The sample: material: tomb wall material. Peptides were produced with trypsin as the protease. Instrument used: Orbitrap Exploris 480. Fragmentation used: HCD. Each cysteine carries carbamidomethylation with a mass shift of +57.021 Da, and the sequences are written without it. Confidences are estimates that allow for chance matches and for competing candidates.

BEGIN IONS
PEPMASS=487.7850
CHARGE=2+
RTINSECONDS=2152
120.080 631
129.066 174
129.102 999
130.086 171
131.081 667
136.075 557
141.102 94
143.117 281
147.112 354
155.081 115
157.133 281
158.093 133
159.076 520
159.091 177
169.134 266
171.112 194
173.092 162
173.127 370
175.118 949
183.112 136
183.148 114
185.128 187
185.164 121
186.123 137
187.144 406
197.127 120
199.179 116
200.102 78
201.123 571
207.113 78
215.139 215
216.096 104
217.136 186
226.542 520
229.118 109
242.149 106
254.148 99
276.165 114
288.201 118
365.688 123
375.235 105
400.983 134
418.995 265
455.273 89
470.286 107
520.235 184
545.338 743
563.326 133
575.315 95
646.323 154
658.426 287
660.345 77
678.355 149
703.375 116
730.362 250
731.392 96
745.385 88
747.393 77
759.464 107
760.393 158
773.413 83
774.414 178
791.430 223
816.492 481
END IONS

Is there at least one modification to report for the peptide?
None.

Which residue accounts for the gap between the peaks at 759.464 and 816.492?
The match is glycine (G): gap 57.028, residue mass 57.021.

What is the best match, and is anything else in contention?
1. TGGTLVASIR - 0.98

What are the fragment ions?
131.081 (a2+), 158.093 (y1-NH3+), 159.076 (b2+), 175.118 (y1+), 216.096 (b3+), 288.201 (y2+), 375.235 (y3+), 545.338 (y5+), 658.426 (y6+), 759.464 (y7+), 816.492 (y8+)

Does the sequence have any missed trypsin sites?
No missed cleavages.

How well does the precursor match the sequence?
The error is -0.2 ppm relative to the theoretical m/z of 487.7851.